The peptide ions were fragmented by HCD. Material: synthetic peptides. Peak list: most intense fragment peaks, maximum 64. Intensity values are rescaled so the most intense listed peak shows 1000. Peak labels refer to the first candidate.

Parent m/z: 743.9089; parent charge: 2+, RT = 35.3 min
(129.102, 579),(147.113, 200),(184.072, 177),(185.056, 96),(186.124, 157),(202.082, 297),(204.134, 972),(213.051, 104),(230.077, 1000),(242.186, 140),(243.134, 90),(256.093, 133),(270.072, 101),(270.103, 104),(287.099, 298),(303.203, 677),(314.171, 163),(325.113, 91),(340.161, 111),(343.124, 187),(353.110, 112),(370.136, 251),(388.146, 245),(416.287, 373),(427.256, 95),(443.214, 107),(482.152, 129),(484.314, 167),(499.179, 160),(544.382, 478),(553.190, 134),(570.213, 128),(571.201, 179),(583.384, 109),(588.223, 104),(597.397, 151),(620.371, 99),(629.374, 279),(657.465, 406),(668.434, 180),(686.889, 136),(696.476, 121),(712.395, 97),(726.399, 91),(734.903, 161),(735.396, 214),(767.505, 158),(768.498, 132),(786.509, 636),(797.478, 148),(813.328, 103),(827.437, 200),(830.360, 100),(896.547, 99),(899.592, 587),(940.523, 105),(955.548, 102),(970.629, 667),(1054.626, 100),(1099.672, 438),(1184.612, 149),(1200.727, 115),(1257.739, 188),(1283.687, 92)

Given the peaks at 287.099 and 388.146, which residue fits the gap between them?
The observed gap, 101.047, agrees with the residue mass of threonine (T), 101.048.

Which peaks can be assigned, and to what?
147.113  y1
204.134  y2
303.203  y3
416.287  y4
544.382  y5
657.465  y6
786.509  y7
899.592  y8
970.629  y9
1099.672  y10
1200.727  y11
1257.739  y12
629.374  y12++
686.889  y13++
230.077  b2
287.099  b3
388.146  b4
588.223  b6
830.360  b8
1184.612  b11
1283.687  b12
129.102  y1-H2O
186.124  y2-H2O
768.498  y7-H2O
620.371  y12-H2O++
213.051  b2-NH3
270.072  b3-NH3
370.136  b4-H2O
499.179  b5-H2O
570.213  b6-H2O
571.201  b6-NH3
813.328  b8-NH3
202.082  a2
734.903  parent-H2O++
735.396  parent-NH3++
242.186  internal IK
243.134  internal LE
314.171  internal EAL
427.256  internal ALEI
443.214  internal EALE
484.314  internal LEIK

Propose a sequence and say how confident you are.
NDGTEALEIKIVGK (0.99)

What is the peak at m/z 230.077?
m/z 230.077: b2, the first 2 residues (ND), charge 1+.